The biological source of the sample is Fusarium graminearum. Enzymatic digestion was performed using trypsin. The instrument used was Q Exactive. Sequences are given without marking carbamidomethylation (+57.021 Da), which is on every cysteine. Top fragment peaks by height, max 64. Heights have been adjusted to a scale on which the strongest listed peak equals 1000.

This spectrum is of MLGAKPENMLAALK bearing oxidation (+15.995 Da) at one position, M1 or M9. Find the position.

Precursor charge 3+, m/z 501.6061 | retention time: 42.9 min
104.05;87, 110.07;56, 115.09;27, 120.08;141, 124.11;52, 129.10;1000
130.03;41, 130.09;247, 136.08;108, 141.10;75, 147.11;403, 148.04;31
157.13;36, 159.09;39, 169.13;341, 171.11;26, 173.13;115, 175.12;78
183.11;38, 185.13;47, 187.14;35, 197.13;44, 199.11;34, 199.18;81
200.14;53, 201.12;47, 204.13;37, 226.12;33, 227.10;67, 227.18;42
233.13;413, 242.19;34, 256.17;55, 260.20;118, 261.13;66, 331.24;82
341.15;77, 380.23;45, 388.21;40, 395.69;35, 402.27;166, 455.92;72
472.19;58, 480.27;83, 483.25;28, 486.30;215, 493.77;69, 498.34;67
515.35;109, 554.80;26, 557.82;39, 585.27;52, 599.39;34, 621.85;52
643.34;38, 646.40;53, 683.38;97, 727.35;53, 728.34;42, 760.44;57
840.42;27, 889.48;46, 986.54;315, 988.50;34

A modification at M1 accounts for b(2) at 261.13, y(9) 2+ at 493.77 and y(9) at 986.54, whereas one at M9 does not. The modified site is M1, giving M(ox)LGAKPENMLAALK.

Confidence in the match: 0.99
Fragment ions: {"Imm-M": 104.05, "y(1)-H2O": 129.10, "y(1)-NH3": 130.09, "y(1)": 147.11, "b(2)-CH4SO": 197.13, "a(2)": 233.13, "y(2)-H2O": 242.19, "internal LAA": 256.17, "y(2)": 260.20, "b(2)": 261.13, "y(3)": 331.24, "internal PEN": 341.15, "y(4)": 402.27, "internal PENM": 472.19, "precursor-CH4SO 3+": 480.27, "y(9) 2+": 493.77, "y(5)": 515.35, "y(10) 2+": 557.82, "internal PENML": 585.27, "y(12) 2+": 621.85, "y(6)": 646.40, "y(7)": 760.44, "y(8)": 889.48, "y(9)": 986.54}